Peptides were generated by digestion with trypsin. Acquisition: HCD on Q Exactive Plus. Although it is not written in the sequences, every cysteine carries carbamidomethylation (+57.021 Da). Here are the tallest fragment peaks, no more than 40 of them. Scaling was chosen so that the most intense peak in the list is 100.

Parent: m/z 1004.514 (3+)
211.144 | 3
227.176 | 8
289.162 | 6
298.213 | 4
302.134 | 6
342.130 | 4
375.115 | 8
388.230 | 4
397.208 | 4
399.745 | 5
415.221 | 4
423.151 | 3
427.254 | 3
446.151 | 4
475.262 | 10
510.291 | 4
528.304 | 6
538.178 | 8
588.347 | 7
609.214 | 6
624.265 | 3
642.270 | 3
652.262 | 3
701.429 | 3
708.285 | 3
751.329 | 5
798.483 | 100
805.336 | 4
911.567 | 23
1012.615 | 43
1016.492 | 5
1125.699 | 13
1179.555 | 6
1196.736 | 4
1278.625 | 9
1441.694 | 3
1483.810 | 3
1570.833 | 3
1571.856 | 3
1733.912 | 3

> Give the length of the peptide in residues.
It has 28 residues.

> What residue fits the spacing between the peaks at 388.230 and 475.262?
Difference 87.032, in line with serine (S) (residue mass 87.032).

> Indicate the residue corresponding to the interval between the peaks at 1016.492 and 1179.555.
They sit 163.063 apart, and that matches tyrosine (Y) (residue mass 163.063).

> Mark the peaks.
211.14 [int LP], 227.18 [b2+], 289.16 [y3+], 298.21 [b3+], 302.13 [int AET], 342.13 [int PED], 375.12 [int SGDD], 388.23 [y4+], 399.75 [y8++], 415.22 [int IAET], 423.15 [int YSGD], 427.25 [b4+], 475.26 [y5+], 510.29 [b5-H2O+], 528.30 [b5+], 588.35 [y6+], 652.26 [int PEDFY], 701.43 [y7+], 751.33 [int PEDFYV], 798.48 [y8+], 911.57 [y9+], 1012.62 [y10+], 1016.49 [b9+], 1125.70 [y11+], 1179.56 [b10+], 1196.74 [y12+], 1278.63 [b11+], 1441.69 [b12+], 1483.81 [y15+], 1570.83 [y16+], 1733.91 [y17+]

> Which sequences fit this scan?
IIAETPEDFYVYSGDDALTLPILSVGGR, probability 99%

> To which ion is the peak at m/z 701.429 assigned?
m/z 701.429 is labelled y7+, which refers to the last 7 residues (ILSVGGR), charge 1+.